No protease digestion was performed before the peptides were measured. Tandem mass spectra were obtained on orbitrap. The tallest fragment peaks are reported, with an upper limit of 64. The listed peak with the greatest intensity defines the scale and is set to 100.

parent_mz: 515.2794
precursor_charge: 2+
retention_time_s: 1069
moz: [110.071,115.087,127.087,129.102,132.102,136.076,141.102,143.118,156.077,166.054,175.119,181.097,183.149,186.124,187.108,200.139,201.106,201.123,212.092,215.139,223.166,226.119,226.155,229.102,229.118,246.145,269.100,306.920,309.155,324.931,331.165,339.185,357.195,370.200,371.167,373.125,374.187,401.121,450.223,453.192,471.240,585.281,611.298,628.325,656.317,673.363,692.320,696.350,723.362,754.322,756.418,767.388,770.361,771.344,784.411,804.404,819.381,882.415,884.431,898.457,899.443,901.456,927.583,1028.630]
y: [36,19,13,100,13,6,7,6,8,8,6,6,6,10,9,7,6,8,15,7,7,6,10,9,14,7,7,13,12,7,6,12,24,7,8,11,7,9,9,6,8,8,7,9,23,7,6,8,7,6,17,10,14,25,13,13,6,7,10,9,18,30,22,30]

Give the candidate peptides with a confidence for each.
1. KPMKNNANL	high, 99%

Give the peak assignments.
  132.102 y1
  226.155 b2
  229.118 y2-NH3
  246.145 y2
  339.185 b3-H2O
  357.195 b3
  374.187 int. MKN
  471.240 int. PMKN
  585.281 int. PMKNN
  656.317 int. PMKNNA
  673.363 y6
  696.350 b6-NH3
  756.418 a7
  767.388 b7-NH3
  784.411 b7
  804.404 y7
  884.431 y8-NH3
  898.457 b8
  901.456 y8